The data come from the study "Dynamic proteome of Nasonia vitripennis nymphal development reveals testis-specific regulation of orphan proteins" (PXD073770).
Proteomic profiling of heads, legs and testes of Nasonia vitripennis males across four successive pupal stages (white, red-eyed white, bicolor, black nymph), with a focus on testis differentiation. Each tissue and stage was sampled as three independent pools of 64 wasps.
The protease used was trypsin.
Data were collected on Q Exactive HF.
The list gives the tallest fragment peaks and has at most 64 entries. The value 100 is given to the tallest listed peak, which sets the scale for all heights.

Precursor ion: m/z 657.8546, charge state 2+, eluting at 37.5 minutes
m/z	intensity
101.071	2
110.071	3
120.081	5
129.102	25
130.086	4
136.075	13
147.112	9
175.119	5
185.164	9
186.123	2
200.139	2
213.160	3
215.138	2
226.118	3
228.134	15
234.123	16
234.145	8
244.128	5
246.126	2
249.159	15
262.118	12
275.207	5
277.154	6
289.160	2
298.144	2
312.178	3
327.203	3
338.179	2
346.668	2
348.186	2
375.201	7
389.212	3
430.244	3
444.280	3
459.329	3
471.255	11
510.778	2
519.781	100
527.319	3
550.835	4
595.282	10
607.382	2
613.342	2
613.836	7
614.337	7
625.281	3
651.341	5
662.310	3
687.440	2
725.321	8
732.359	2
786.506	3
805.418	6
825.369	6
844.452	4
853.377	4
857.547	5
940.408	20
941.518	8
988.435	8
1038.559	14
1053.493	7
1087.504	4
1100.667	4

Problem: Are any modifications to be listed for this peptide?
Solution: Modifications to report: none.

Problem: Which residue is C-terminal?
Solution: K, lysine.

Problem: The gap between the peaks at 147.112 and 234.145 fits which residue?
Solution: That is a gap of 87.033, so it matches serine (S) (residue mass 87.032).

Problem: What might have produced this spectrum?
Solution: YLPPSQANPISK
Estimated confidence: 99%

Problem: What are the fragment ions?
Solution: 147.11 [y1+] | 234.15 [y2+] | 444.28 [y4+] | 844.45 [y8+] | 1038.56 [y10+] | 519.78 [y10++] | 277.15 [b2+] | 471.26 [b4+] | 129.10 [y1-H2O+] | 130.09 [y1-NH3+] | 510.78 [y10-H2O++] | 249.16 [a2+] | 595.28 [int. PPSQAN] | 101.07 [immonium Q] | 136.08 [immonium Y]
Another precursor seems to contribute: VIDKAVIDAIKK, 2+, precursor 656.91. Ions: 213.16 [b2+] | 275.21 [y2+] | 459.33 [y4+] | 527.32 [b5+] | 687.44 [y6+] | 786.51 [y7+] | 857.55 [y8+] | 1100.67 [y10+]